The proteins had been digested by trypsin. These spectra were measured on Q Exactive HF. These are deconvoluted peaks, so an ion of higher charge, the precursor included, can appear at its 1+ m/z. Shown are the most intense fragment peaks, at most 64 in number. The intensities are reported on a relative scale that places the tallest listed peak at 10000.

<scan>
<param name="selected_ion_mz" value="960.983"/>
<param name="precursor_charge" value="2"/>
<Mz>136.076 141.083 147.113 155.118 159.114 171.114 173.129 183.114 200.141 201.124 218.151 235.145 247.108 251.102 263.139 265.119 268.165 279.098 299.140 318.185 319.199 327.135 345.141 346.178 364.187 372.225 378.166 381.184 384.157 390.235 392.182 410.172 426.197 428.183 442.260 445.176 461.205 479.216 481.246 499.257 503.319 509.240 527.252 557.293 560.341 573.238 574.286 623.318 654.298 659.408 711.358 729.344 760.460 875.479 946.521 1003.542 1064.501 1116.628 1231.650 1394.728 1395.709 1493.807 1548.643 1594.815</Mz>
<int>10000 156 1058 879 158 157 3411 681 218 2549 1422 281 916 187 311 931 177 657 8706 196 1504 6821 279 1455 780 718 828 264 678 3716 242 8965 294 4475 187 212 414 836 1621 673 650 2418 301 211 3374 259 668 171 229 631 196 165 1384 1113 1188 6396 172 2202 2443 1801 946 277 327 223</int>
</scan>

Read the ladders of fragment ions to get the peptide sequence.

A neutral mass of 1919.951 Da follows from the precursor at m/z 960.983 with charge 2+.

The y ladder begins at 19.018 (water plus a proton) and is read from the C-terminus:
y1 147.113: +128.095 = K
y2 218.151: +71.038 = A
y3 319.199: +101.048 = T
y4 390.235: +71.036 = A
y5 503.319: +113.084 = L/I
y6 560.341: +57.022 = G
y7 659.408: +99.067 = V
y8 760.460: +101.052 = T
y9 875.479: +115.019 = D
y10 946.521: +71.042 = A
y11 1003.542: +57.021 = G
y12 1116.628: +113.086 = L/I
y13 1231.650: +115.022 = D
y14 1394.728: +163.078 = Y
End of the y ladder to MH+: 526.23 = a gap (residues unknown)

We read the b series from the N-terminus, starting from a proton (1.007):
b2 327.135: +326.128 = a mass that would fit Y + Y
b3 428.183: +101.048 = T
b4 527.252: +99.069 = V

These singly charged ions give only part of the sequence: [326.128 Da]TVYDLGADTVGLATAK. L stands for leucine or isoleucine, which have the same mass.

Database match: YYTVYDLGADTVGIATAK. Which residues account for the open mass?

The gap of 326.128 is YY, calculated 326.127.
Whole peptide: calculated 1919.952 Da, measured 1919.951.

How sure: secure
Ion assignments: 136.076 (imm. Y) | 147.113 (y1) | 171.114 (internal-LG) | 200.141 (y2-18) | 201.124 (y2-17) | 218.151 (y2) | 235.145 (internal-VY-28) | 247.108 (internal-YT-18) | 251.102 (internal-YD-28) | 263.139 (internal-VY) | 265.119 (internal-YT) | 279.098 (internal-YD) | 299.140 (a2) | 319.199 (y3) | 327.135 (b2) | 345.141 (internal-GADT) | 346.178 (internal-YTV-18) | 364.187 (internal-YTV) | 372.225 (y4-18) | 378.166 (internal-VYD) | 390.235 (y4) | 392.182 (internal-YDL) | 410.172 (b3-18) | 428.183 (b3) | 479.216 (internal-TVYD) | 499.257 (a4) | 503.319 (y5) | 509.240 (b4-18) | 527.252 (b4) | 560.341 (y6) | 659.408 (y7) | 760.460 (y8) | 875.479 (y9) | 946.521 (y10) | 1003.542 (y11) | 1116.628 (y12) | 1231.650 (y13) | 1394.728 (y14)